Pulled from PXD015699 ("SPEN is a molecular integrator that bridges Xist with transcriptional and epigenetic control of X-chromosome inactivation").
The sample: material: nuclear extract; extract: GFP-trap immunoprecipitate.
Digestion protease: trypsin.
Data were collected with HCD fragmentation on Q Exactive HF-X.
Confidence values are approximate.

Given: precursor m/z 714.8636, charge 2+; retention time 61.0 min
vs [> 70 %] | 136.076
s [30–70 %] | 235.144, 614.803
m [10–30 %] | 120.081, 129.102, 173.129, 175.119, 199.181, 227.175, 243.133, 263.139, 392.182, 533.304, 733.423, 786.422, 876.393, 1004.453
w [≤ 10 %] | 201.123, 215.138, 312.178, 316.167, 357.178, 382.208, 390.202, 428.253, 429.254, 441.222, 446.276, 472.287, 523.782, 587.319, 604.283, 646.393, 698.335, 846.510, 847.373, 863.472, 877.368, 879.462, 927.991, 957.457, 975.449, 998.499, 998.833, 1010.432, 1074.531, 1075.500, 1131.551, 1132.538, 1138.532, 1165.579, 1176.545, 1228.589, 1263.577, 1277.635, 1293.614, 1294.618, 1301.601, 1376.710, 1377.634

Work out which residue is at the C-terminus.
Arginine, R.

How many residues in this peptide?
The peptide is 13 residues long.

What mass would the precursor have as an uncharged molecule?
That works out to 1427.713 Da: (m/z − 1.00728) × 2.

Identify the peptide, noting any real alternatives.
* SLPGVQMEDLSPR - 99%

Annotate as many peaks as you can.
y1 at 175.119; y4 at 472.287; y5 at 587.319; y8 at 975.449; y9 at 1074.531; y10 at 1131.551; y11 at 1228.589; y11^2 at 614.803; b2 at 201.123; y6-H2O at 698.335; y8-H2O at 957.457; a2 at 173.129
Likely co-fragmented peptide: YVELFLNSTAGASGGAYEHR, 3+, precursor 714.68. Ions: b2 at 263.139; y2 at 312.178; b3 at 392.182; y3 at 441.222; y4 at 604.283; y8 at 876.393; b7 at 879.462; y10 at 1004.453; y12 at 1176.545; y13 at 1263.577